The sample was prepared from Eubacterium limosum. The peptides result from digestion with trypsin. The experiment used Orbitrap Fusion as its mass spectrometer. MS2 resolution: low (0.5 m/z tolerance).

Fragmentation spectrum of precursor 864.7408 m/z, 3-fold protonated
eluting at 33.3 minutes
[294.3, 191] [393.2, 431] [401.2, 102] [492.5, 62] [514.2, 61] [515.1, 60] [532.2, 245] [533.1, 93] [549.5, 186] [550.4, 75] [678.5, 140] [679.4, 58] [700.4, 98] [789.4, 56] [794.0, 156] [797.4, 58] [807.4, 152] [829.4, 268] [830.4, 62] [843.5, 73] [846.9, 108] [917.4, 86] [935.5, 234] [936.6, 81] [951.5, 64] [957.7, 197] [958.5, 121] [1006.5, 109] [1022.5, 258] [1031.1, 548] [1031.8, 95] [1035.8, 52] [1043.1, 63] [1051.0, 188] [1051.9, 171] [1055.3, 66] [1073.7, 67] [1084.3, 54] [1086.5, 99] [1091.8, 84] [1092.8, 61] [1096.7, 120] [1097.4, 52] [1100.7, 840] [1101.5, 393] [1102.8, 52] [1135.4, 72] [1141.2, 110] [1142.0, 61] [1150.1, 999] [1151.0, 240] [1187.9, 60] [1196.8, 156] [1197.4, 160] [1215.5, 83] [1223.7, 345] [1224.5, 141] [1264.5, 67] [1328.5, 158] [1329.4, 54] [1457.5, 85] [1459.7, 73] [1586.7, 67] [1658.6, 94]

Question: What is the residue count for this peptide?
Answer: It has 23 residues.

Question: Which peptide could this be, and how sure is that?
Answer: TVAEMPAEQEEIEEAQEEGVVFK 99%

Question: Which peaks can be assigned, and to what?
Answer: 1150.1 is b21^2, 1100.7 is b20^2, 1031.1 is y18^2, 393.2 is y3, 1223.7 is b22^2, 829.4 is b8 or b15^2, 532.2 is b5, 935.5 is y8, 957.7 is b17^2 or b9, 294.3 is y2, 1051.0 is b19^2, 549.5 is y5, 1328.5 is b12, 794.0 is b14^2, 1196.8 is y21^2, 807.4 is y7, 678.5 is y6, 1096.7 is y19^2, 1141.2 is b21-H2O^2, 1006.5 is y9, 401.2 is b4, 1086.5 is b10, 700.4 is b7, 533.1 is b5+i, 917.4 is y8-H2O, 1457.5 is b13, 1215.5 is b11, 936.6 is y8+i, 550.4 is y5+i, 1586.7 is b14, 1264.5 is y11, 492.5 is y4, 514.2 is b5-H2O, 679.4 is y6+i, 789.4 is y7-H2O, 1329.4 is b12+i